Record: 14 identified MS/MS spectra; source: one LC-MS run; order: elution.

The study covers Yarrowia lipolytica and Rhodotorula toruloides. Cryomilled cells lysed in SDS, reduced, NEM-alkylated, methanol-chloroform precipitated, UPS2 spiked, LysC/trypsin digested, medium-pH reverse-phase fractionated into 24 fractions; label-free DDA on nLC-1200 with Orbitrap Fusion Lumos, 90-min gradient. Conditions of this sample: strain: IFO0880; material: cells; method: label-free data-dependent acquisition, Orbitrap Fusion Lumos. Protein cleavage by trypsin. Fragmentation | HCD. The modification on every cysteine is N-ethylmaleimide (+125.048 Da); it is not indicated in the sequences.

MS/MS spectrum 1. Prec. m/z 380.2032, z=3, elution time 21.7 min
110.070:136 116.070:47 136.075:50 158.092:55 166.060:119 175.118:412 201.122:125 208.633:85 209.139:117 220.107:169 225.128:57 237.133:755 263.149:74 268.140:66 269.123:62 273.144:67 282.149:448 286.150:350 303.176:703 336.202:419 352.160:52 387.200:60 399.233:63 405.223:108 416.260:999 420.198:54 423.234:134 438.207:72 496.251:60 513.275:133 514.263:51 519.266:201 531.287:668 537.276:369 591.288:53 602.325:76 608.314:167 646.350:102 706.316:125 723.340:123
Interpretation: VHVSNADLQR
Assignment confidence: 99%
Chemical formula: C47H79N17O16
Residues the ladder does not order: V1-H2
Fragment assignments:
y(1): 175.12
y(2): 303.18
y(3): 416.26
y(3)^2: 208.63
y(4): 531.29
y(5): 602.33
b(2): 237.13
b(3): 336.20
b(4): 423.23
b(5): 537.28
b(6): 608.31
b(7): 723.34
y(1)-17: 158.09
y(2)-17: 286.15
y(3)-17: 399.23
y(4)-18: 513.28
y(4)-17: 514.26
b(4)-18: 405.22
b(5)-18: 519.27
b(6)-17: 591.29
b(7)-17: 706.32
a(2): 209.14
int HVSN: 438.21
imm H: 110.07

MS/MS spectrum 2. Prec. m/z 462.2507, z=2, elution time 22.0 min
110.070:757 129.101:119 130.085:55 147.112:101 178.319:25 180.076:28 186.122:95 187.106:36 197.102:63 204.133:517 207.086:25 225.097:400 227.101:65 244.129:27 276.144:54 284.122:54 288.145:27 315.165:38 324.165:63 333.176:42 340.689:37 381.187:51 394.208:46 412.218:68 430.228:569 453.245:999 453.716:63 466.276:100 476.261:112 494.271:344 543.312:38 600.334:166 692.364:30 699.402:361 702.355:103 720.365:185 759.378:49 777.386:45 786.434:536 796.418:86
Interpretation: HSVGLPEGK
Assignment confidence: 99%
Chemical formula: C40H66N12O13
Residues the ladder does not order: none
Fragment assignments:
y(1): 147.11
y(2): 204.13
y(3): 333.18
y(4): 430.23
y(5): 543.31
y(6): 600.33
y(7): 699.40
y(8): 786.43
b(2): 225.10
b(3): 324.17
b(4): 381.19
b(5): 494.27
b(7): 720.37
b(8): 777.39
y(1)-18: 129.10
y(1)-17: 130.09
y(2)-18: 186.12
y(2)-17: 187.11
y(3)-18: 315.17
y(4)-18: 412.22
b(2)-18: 207.09
b(5)-18: 476.26
b(7)-18: 702.36
b(8)-18: 759.38
a(2): 197.10
a(5): 466.28
p-18^2: 453.25
int PE: 227.10
int SVG: 244.13
int PEG: 284.12
imm H: 110.07

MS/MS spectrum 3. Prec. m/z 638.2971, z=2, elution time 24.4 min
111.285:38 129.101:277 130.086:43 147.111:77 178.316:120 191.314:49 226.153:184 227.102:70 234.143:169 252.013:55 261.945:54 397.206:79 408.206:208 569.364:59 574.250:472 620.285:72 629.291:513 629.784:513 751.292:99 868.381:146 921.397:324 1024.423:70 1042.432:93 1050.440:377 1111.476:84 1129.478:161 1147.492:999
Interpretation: KPEGLCDSSSK
Assignment confidence: 99%
Chemical formula: C52H86N14O21S
Residues the ladder does not order: G4-L5, C6-D7
Fragment assignments:
y(1): 147.11
y(2): 234.14
y(4): 408.21
y(6): 751.29
y(8): 921.40
y(9): 1050.44
y(10): 1147.49
y(10)^2: 574.25
b(2): 226.15
b(7): 868.38
b(9): 1042.43
b(10): 1129.48
y(1)-18: 129.10
y(1)-17: 130.09
b(9)-18: 1024.42
b(10)-18: 1111.48
p-18^2: 629.29
p-17^2: 629.78
int PE: 227.10
int PEGL: 397.21

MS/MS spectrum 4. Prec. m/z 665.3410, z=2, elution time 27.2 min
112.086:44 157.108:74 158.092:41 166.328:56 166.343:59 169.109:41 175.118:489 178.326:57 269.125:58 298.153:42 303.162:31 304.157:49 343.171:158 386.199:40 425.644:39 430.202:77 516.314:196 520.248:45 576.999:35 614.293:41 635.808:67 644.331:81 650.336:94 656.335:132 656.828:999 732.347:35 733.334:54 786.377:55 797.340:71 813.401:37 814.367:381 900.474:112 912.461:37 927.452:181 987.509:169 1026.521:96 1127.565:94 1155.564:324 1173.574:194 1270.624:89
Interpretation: RGESPSAEIVER
Assignment confidence: 99%
Chemical formula: C54H92N18O21
Residues the ladder does not order: G2-E3, P5-S6, A7-E8
Fragment assignments:
y(1): 175.12
y(2): 304.16
y(4): 516.31
y(8): 900.47
y(9): 987.51
y(11): 1173.57
b(3): 343.17
b(4): 430.20
b(6): 614.29
b(8): 814.37
b(9): 927.45
b(10): 1026.52
b(11): 1155.56
y(1)-18: 157.11
y(1)-17: 158.09
y(3)-17: 386.20
b(8)-17: 797.34
a(8): 786.38
a(11): 1127.57
p-18^2: 656.34
p-17^2: 656.83
imm R-17: 112.09

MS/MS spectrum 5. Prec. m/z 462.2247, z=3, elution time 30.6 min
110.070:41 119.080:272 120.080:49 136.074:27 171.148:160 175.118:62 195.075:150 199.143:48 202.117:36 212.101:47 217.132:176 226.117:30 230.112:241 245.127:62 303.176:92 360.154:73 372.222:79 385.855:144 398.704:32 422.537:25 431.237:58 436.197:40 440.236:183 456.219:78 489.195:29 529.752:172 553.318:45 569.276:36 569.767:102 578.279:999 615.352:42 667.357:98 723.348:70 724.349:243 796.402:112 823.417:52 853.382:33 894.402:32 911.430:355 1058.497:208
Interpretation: TQPFDENLHQR
Assignment confidence: 99%
Chemical formula: C59H89N19O20
Residues the ladder does not order: T1-Q2
Fragment assignments:
y(1): 175.12
y(2): 303.18
y(3): 440.24
y(4): 553.32
y(5): 667.36
y(6): 796.40
y(6)^2: 398.70
y(7): 911.43
y(7)^2: 456.22
y(8): 1058.50
y(8)^2: 529.75
y(9)^2: 578.28
y(9)^3: 385.86
b(2): 230.11
y(7)-17: 894.40
y(9)-18^2: 569.28
y(9)-17^2: 569.77
b(2)-18: 212.10
a(2): 202.12
int PF-28: 217.13
int QP: 226.12
int PF: 245.13
int PFD: 360.15
int PFDE: 489.20
imm H: 110.07
imm F: 120.08

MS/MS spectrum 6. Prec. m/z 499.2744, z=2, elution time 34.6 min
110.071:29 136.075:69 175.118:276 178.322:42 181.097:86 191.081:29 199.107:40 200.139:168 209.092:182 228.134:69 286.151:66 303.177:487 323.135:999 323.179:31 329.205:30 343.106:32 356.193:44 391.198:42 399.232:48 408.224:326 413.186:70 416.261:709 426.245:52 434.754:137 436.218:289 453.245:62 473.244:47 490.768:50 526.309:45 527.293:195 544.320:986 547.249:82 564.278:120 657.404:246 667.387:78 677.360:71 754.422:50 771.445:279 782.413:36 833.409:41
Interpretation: EPNLQIQR
Assignment confidence: 99%
Chemical formula: C42H72N14O14
Residues the ladder does not order: none
Fragment assignments:
y(1): 175.12
y(2): 303.18
y(3): 416.26
y(4): 544.32
y(5): 657.40
y(5)^2: 329.21
y(6): 771.45
y(7)^2: 434.75
y(2)-17: 286.15
y(3)-17: 399.23
y(4)-18: 526.31
y(4)-17: 527.29
y(6)-17: 754.42
y(7)-17^2: 426.25
b(2)-18: 209.09
b(3)-18: 323.14
b(4)-18: 436.22
b(5)-18: 564.28
b(6)-18: 677.36
a(2): 199.11
int NL-28: 200.14
int NL: 228.13
int NLQ: 356.19
int PNLQ: 453.25

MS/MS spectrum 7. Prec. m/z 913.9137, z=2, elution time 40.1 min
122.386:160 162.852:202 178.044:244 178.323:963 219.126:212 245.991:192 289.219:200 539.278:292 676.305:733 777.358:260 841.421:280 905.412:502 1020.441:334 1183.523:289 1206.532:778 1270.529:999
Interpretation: GVEGTISYDGATPQEM[Oxidation]R
Assignment confidence: 90%
Chemical formula: C75H119N21O30S
Residues the ladder does not order: G1-I6, G10-A11, P13-R17
Fragment assignments:
y(5): 676.31
y(6): 777.36
y(8): 905.41
y(9): 1020.44
y(10): 1183.52
y(11): 1270.53
y(11)-64: 1206.53
b(6)-18: 539.28

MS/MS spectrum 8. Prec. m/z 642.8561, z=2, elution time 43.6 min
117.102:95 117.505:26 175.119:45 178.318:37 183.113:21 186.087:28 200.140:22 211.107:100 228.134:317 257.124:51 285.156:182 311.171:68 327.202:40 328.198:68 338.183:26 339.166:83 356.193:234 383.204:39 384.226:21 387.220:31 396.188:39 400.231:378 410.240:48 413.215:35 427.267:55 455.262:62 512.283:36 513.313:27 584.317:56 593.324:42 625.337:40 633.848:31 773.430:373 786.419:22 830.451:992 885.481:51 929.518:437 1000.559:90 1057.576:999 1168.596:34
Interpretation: VQGAVGPYIPQR
Assignment confidence: 99%
Chemical formula: C58H93N17O16
Residues the ladder does not order: P7-Y8, P10-Q11
Fragment assignments:
y(1): 175.12
y(3): 400.23
y(4): 513.31
y(6): 773.43
y(6)^2: 387.22
y(7): 830.45
y(8): 929.52
y(9): 1000.56
y(10): 1057.58
y(11)^2: 593.32
b(2): 228.13
b(3): 285.16
b(4): 356.19
b(5): 455.26
b(6): 512.28
b(9): 885.48
y(3)-17: 383.20
b(2)-17: 211.11
b(4)-18: 338.18
b(4)-17: 339.17
a(2): 200.14
a(4): 328.20
a(5): 427.27
p-18^2: 633.85
int QG: 186.09
int QGA: 257.12

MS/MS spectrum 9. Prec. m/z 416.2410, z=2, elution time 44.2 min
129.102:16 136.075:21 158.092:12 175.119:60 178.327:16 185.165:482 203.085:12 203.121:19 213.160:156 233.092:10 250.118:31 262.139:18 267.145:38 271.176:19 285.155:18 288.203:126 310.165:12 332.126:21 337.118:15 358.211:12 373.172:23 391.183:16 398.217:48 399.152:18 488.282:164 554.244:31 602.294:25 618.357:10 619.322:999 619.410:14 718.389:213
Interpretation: IVMAELR
Assignment confidence: 99%
Chemical formula: C36H66N10O10S
Residues the ladder does not order: A4-E5
Fragment assignments:
y(1): 175.12
y(2): 288.20
y(4): 488.28
y(5): 619.32
y(5)^2: 310.17
y(6): 718.39
b(2): 213.16
y(1)-17: 158.09
y(2)-17: 271.18
y(5)-17: 602.29
a(2): 185.17
int MA: 203.09
int MAE: 332.13

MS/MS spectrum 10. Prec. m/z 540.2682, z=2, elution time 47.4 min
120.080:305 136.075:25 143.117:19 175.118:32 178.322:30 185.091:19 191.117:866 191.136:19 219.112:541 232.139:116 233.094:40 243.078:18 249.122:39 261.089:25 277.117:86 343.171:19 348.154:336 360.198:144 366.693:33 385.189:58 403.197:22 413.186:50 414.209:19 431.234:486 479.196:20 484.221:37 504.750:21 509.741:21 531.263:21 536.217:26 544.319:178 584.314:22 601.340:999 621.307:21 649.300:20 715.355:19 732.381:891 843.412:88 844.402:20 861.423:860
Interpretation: AFEMGLAQGR
Assignment confidence: 99%
Chemical formula: C46H74N14O14S
Residues the ladder does not order: none
Fragment assignments:
y(1): 175.12
y(2): 232.14
y(3): 360.20
y(4): 431.23
y(5): 544.32
y(6): 601.34
y(7): 732.38
y(7)^2: 366.69
y(8): 861.42
y(9)^2: 504.75
b(2): 219.11
b(3): 348.15
b(4): 479.20
b(5): 536.22
b(6): 649.30
y(3)-17: 343.17
y(4)-17: 414.21
y(6)-17: 584.31
y(7)-17: 715.36
y(8)-18: 843.41
y(8)-17: 844.40
a(2): 191.12
a(6): 621.31
p-18^2: 531.26
int EM-28: 233.09
int EM-18: 243.08
int FE-28: 249.12
int EM: 261.09
int FE: 277.12
imm F: 120.08

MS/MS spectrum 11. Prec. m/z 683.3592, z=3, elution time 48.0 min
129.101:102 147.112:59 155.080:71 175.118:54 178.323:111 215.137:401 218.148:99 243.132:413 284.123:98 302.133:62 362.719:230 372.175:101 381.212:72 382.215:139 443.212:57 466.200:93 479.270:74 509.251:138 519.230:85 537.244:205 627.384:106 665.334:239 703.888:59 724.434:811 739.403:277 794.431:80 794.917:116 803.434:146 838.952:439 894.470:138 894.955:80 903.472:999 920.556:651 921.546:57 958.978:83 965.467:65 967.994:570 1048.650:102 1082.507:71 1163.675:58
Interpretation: IEEAQAENDKPVPPEIIR
Assignment confidence: 99%
Chemical formula: C89H146N24O31
Residues the ladder does not order: E7-N8, P11-V12, P14-I17
Fragment assignments:
y(1): 175.12
y(5): 627.38
y(6): 724.43
y(6)^2: 362.72
y(8): 920.56
y(9): 1048.65
y(10): 1163.68
y(12)^2: 703.89
y(13)^2: 739.40
y(14)^2: 803.43
y(15)^2: 838.95
y(16)^2: 903.47
y(17)^2: 967.99
b(2): 243.13
b(3): 372.18
b(4): 443.21
y(14)-18^2: 794.43
y(14)-17^2: 794.92
y(16)-18^2: 894.47
y(16)-17^2: 894.96
y(17)-18^2: 958.98
a(2): 215.14

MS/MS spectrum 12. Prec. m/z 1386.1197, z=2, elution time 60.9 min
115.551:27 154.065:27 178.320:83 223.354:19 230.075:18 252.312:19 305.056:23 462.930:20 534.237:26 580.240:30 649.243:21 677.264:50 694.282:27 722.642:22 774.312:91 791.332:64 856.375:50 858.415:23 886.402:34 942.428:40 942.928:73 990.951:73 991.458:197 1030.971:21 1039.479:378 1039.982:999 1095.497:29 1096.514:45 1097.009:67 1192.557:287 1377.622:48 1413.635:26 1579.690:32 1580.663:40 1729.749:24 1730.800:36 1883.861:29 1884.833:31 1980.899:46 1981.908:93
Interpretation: GPFYDNPPPGPYGGYPPAASSSGEYAR
Assignment confidence: 90%
Chemical formula: C127H171N31O40
Residues the ladder does not order: G1-D5, P9-Y15, P17-A19, S20-R27
Fragment assignments:
y(8): 856.38
y(11): 1095.50
y(12): 1192.56
y(19): 1883.86
y(19)^2: 942.43
y(20): 1980.90
y(20)^2: 990.95
y(21)^2: 1039.48
y(22)^2: 1096.51
b(5): 580.24
b(6): 694.28
b(7): 791.33
b(15): 1579.69
y(21)-17^2: 1030.97
b(6)-17: 677.26
b(7)-17: 774.31
p-17^2: 1377.62
int DN: 230.08
y(19)^2 M+1: 942.93
y(22)^2 M+1: 1097.01
y(20) M+1: 1981.91

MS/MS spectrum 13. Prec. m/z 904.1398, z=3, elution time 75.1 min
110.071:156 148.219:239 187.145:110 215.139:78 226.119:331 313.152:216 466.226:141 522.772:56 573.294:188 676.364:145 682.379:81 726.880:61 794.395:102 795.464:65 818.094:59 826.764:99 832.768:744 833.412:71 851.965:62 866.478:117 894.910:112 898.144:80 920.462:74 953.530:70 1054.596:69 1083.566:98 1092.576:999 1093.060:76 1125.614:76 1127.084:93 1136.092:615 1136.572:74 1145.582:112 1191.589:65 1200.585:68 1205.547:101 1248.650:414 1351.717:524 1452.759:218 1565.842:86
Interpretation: LTPQSPPTWHLTPEATSALYASTLK
Assignment confidence: 99%
Chemical formula: C124H192N30O38
Residues the ladder does not order: L1-T2, P3-Q4, P6-W9, P13-E14, S17-A18, Y20-K25
Fragment assignments:
y(6): 682.38
y(7): 795.46
y(9): 953.53
y(10): 1054.60
y(11): 1125.61
y(13): 1351.72
y(13)^2: 676.36
y(14): 1452.76
y(14)^2: 726.88
y(15): 1565.84
y(16)^2: 851.97
y(20)^2: 1092.58
y(21)^2: 1136.09
y(23)^2: 1248.65
y(23)^3: 832.77
b(2): 215.14
b(10): 1145.58
b(10)^2: 573.29
y(20)-18^2: 1083.57
y(21)-18^2: 1127.08
y(22)-17^2: 1191.59
a(2): 187.15
p-18^3: 898.14
int PQ: 226.12
int PQS: 313.15
imm H: 110.07

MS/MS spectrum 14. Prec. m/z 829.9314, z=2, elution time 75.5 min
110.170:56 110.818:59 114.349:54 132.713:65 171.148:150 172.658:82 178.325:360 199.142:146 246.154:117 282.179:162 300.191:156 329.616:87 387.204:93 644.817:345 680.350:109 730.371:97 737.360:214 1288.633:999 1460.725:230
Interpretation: VVTAPCLIGYGEVGR
Assignment confidence: 90%
Chemical formula: C74H119N19O22S
Residues the ladder does not order: P5-I8, Y10-R15
Fragment assignments:
y(6): 680.35
y(7): 737.36
y(11): 1288.63
y(11)^2: 644.82
y(13): 1460.73
b(2): 199.14
b(3): 300.19
b(3)-18: 282.18
a(2): 171.15